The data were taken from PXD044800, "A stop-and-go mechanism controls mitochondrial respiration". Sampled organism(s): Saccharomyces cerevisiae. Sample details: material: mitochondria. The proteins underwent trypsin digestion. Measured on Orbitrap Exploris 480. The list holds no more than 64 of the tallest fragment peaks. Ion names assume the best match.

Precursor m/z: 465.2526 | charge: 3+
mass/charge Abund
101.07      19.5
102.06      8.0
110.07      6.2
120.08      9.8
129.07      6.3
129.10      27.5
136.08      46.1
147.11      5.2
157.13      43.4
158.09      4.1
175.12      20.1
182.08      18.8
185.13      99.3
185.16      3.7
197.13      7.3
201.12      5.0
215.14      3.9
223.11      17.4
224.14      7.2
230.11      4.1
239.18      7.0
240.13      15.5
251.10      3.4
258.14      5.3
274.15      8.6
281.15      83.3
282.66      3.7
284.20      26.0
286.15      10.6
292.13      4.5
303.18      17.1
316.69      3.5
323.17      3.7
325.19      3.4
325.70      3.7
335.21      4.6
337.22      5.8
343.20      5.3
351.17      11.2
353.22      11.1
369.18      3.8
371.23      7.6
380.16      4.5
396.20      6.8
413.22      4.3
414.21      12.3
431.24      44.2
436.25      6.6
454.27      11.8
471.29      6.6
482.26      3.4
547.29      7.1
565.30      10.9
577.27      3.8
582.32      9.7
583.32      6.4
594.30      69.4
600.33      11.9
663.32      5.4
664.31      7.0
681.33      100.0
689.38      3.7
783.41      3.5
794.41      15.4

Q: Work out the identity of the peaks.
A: {"175.12": "y1 +R", "303.18": "y2 +Q", "431.24": "y3 +Q", "594.30": "y4 +Y", "681.33": "y5 +S", "794.41": "y6 +L", "258.14": "b2 +EK", "371.23": "b3 +L", "600.33": "b5 +TQ", "482.26": "b8++ +LSY", "158.09": "y1-NH3", "286.15": "y2-NH3", "413.22": "y3-H2O", "414.21": "y3-NH3", "577.27": "y4-NH3", "663.32": "y5-H2O", "240.13": "b2-H2O", "353.22": "b3-H2O", "454.27": "b4-H2O", "582.32": "b5-H2O", "102.06": "a1", "197.13": "internal LT-H2O", "201.12": "internal LS", "215.14": "internal LT", "223.11": "internal SY-CO", "230.11": "internal TQ", "251.10": "internal SY", "292.13": "internal YQ", "471.29": "internal KLTQ", "101.07": "imm(Q)", "136.08": "imm(Y)"}

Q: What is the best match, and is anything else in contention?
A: EKLTQLSYQQR, probability 99%

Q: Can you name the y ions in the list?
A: y1, y2, y3, y4, y5 and y6.

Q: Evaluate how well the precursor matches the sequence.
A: Error in ppm: -0.1 (calculated m/z 465.2527).